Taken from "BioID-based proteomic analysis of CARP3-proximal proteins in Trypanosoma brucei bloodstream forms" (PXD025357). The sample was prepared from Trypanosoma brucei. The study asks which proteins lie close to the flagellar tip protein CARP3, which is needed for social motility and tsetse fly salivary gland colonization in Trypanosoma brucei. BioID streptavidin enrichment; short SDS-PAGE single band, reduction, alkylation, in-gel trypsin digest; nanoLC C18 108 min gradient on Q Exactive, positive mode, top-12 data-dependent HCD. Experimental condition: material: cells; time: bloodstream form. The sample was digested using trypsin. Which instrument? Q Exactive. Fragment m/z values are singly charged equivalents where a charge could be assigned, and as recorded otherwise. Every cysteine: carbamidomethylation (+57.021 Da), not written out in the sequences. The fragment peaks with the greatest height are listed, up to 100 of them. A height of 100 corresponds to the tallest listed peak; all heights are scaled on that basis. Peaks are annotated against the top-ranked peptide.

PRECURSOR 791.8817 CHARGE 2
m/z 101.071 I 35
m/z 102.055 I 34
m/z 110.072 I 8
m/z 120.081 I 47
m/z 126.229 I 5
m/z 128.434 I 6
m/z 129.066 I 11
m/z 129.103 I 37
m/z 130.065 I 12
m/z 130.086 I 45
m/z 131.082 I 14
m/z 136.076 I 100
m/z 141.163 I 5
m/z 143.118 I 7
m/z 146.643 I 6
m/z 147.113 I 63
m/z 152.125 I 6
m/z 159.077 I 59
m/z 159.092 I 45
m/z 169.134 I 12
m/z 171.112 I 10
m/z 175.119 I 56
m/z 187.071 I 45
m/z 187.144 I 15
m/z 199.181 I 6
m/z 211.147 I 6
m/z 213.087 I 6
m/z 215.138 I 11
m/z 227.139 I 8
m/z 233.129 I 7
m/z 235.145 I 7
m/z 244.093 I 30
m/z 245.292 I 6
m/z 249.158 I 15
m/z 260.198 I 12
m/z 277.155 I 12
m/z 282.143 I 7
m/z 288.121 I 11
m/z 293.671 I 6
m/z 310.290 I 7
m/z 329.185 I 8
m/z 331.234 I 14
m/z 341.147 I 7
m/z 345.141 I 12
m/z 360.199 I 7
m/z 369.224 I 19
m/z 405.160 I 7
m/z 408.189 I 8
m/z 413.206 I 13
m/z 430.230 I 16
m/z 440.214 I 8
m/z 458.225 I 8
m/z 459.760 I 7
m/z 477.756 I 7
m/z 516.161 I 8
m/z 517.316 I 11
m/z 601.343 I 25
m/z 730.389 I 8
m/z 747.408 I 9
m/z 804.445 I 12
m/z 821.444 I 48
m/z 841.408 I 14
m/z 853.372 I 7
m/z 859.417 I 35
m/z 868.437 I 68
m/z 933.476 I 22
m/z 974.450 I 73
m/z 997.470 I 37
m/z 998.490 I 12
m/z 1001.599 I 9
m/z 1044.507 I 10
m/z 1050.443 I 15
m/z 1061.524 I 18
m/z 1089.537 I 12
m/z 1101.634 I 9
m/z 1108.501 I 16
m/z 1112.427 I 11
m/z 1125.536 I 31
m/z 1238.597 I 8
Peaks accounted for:
mz,ion
101.07,imm. Q
102.06,imm. E
120.08,imm. F
129.10,y1-H2O+
130.09,y1-NH3+
131.08,a2+
147.11,y1+
159.08,b2+
159.09,imm. W
244.09,int GEG
260.20,y2+
288.12,b3+
331.23,y3+
345.14,b4+
405.16,int M(ox)WA
430.23,a5+
440.21,b5-H2O+
458.23,b5+
517.32,y4+
804.45,y7-CH4SO+
868.44,y7+
997.47,y8+
1108.50,y9-NH3+
1125.54,y9+
ID: TGEGLQEGFM(ox)WAIK
Match probability: 0.99
Alternative assignments: none found
PTMs: oxidation on M10
Elemental formula: C71H107N17O22S
Calculated mass: 1581.7497 Da
Mass error: -0.6 ppm
Organism: Trypanosoma brucei
Neutral mass: 1581.749 Da